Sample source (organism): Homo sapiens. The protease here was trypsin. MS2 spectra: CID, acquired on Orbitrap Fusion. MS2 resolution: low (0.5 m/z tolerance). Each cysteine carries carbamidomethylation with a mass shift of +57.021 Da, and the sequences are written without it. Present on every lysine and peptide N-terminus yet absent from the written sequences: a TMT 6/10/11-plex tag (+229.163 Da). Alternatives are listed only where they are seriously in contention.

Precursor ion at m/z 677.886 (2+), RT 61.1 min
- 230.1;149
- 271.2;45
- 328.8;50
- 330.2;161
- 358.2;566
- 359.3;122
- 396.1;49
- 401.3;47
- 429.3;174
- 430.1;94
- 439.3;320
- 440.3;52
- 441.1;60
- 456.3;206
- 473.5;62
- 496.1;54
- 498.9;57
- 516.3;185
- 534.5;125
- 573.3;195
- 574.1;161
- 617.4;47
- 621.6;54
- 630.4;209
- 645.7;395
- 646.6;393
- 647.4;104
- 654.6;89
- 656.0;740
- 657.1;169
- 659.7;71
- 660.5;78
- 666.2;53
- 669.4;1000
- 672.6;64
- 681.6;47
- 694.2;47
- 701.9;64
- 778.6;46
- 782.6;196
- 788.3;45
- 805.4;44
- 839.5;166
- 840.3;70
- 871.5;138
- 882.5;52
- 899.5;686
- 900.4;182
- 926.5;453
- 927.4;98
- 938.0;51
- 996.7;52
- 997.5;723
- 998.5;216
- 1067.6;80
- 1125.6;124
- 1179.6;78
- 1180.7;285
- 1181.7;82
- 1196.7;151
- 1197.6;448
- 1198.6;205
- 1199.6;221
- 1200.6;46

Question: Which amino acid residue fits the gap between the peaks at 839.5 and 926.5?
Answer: Gap 87.0: serine (S), residue mass 87.0.

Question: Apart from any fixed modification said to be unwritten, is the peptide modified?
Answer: Nope.

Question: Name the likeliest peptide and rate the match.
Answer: {"QASGTPQPALR": "high, 99%"}

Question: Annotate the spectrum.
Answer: 271.2 y2-17, 330.2 a1, 358.2 b1, 401.3 a2, 429.3 b2, 439.3 y4-17, 440.3 y4-17 iso1, 456.3 y4, 516.3 b3, 573.3 b4, 669.4 precursor-18^2, 782.6 y7, 839.5 y8, 840.3 y8 iso1, 871.5 a7, 882.5 b7-17, 899.5 b7, 900.4 b7 iso1, 926.5 y9, 927.4 y9 iso1, 997.5 y10, 998.5 y10 iso1, 1067.6 b9, 1180.7 b10, 1181.7 b10 iso1